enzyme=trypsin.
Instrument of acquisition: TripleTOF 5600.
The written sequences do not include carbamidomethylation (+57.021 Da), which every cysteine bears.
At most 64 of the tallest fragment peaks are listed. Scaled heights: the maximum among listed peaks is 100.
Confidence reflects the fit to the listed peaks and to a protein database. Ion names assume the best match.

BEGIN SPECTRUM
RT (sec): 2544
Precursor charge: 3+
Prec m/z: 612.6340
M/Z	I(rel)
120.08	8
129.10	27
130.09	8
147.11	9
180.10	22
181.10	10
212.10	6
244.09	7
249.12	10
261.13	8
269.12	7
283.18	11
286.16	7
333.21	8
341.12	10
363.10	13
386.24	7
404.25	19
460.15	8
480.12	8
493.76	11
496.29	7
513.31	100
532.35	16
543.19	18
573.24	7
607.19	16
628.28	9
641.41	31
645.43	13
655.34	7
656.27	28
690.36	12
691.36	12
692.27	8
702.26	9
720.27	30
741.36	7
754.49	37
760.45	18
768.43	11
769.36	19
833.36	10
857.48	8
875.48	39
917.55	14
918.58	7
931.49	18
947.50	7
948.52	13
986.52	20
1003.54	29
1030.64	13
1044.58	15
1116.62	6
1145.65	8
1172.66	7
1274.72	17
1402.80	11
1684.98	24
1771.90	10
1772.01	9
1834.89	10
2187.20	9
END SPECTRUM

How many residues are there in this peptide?
Residue count: 16.

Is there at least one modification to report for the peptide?
Yes. Present: oxidation on M1.

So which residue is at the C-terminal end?
That is lysine (K).

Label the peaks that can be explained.
mz,ion
147.11,y1
333.21,y3
404.25,y4
532.35,y5
645.43,y6
760.45,y7
875.48,y8
1003.54,y9
1116.62,y10
607.19,b5
720.27,b6
833.36,b7
129.10,y1-18
130.09,y1-17
386.24,y4-18
857.48,y8-18
986.52,y9-17
493.76,y9-17^2+
543.19,b5-64
656.27,b6-64
702.26,b6-18
769.36,b7-64
363.10,int CSD
460.15,int PCSD
573.24,int PCSDL

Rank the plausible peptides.
* M[Oxidation]PCSDLLQDDLKASVK | 0.99
Looks chimeric with: IM[Oxidation]GPNFSPGKKEDLYLKPIQR, 4+, precursor 612.58. Ions: b2 261.13, y4 513.31, y5 641.41, y6 754.49, y8 1030.64, y10 1274.72, y11 1402.80, y14 1684.98, y15 1772.01, y19 2187.20